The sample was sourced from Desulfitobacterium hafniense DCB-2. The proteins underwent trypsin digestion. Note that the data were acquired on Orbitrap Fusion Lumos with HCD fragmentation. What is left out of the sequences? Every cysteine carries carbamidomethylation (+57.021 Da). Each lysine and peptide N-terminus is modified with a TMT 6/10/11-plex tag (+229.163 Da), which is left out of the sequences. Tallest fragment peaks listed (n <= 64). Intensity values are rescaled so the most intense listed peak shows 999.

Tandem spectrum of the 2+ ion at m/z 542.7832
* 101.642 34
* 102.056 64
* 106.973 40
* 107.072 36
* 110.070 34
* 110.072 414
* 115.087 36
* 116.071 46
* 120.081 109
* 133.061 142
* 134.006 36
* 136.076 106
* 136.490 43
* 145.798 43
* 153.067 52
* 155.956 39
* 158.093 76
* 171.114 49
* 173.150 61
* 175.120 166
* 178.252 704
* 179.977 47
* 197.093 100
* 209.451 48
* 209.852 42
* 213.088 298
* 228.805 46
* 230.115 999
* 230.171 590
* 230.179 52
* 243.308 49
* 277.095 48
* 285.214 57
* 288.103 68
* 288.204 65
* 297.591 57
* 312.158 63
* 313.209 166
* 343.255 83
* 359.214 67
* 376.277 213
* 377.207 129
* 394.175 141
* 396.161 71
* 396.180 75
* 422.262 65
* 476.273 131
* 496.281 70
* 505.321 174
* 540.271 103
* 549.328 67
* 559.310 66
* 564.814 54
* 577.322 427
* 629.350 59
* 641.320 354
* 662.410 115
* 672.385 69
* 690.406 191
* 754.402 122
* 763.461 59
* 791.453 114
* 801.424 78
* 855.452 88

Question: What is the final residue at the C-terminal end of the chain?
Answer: That is asparagine (N).

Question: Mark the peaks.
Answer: 133.06 -> y1, 230.12 -> y2, 377.21 -> b1, 540.27 -> b2, 641.32 -> b3, 754.40 -> b4, 855.45 -> b5, 213.09 -> y2-NH3, 476.27 -> b2-CH4SO, 577.32 -> b3-CH4SO, 690.41 -> b4-CH4SO, 791.45 -> b5-CH4SO, 136.08 -> imm. Y, 230.17 -> whole tag

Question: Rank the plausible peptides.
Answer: M[Oxidation]YTITPN [99%]